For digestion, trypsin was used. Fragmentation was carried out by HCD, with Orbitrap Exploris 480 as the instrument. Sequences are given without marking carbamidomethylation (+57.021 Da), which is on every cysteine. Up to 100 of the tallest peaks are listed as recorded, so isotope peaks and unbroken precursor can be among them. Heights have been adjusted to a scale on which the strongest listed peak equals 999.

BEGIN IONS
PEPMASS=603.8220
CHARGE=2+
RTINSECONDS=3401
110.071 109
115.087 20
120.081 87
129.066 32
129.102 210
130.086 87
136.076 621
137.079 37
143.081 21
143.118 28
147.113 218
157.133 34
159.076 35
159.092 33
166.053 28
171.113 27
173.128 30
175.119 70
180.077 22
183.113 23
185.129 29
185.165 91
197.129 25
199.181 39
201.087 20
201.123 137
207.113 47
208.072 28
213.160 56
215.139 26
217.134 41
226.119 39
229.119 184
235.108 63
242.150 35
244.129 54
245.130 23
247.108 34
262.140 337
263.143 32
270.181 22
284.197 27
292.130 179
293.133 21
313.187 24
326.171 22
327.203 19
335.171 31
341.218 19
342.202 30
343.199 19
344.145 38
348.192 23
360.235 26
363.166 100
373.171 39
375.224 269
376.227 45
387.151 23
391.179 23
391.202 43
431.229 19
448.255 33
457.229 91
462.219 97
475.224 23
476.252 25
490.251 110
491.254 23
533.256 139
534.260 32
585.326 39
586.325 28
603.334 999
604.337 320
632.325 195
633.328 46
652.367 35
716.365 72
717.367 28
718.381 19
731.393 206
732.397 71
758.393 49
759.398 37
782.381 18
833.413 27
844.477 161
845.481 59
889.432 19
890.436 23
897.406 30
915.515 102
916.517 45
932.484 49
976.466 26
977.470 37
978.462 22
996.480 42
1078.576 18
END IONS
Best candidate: GAYALVVAAEDK
ID confidence: very strong, 99%
Modifications: none
Formula: C54H87N13O18
Calculated monoisotopic mass: 1205.6292 Da
Precursor error: +0.2 ppm
Intensity explained: 51%
Backbone bonds with an ion: 10 of 11
Precursor neutral mass: 1205.629 Da
Order not fixed by the main ion series: G1-A2
Identified fragments: 147.11 y1, 262.14 y2, 391.18 y3, 462.22 y4, 533.26 y5, 632.33 y6, 731.39 y7, 844.48 y8, 915.52 y9, 1078.58 y10, 129.07 b2, 292.13 b3, 363.17 b4, 476.25 b5, 129.10 y1-H2O, 130.09 y1-NH3, 244.13 y2-H2O, 373.17 y3-H2O, 335.17 a4, 448.26 a5, 115.09 internal AA-CO, 143.08 internal AA, 143.12 internal VA-CO, 157.13 internal AL-CO, 171.11 internal VA, 185.13 internal AL, 185.17 internal LV-CO, 201.09 internal AE, 207.11 internal AY-CO, 213.16 internal LV, 235.11 internal AY, 242.15 internal VAA, 270.18 internal VVA, 284.20 internal ALV, 341.22 internal VVAA, 348.19 internal YAL, 387.15 internal AAED, 136.08 imm Y, 137.08 imm Y M+1, 263.14 y2 M+1, 293.13 b3 M+1, 534.26 y5 M+1, 633.33 y6 M+1, 732.40 y7 M+1, 845.48 y8 M+1, 916.52 y9 M+1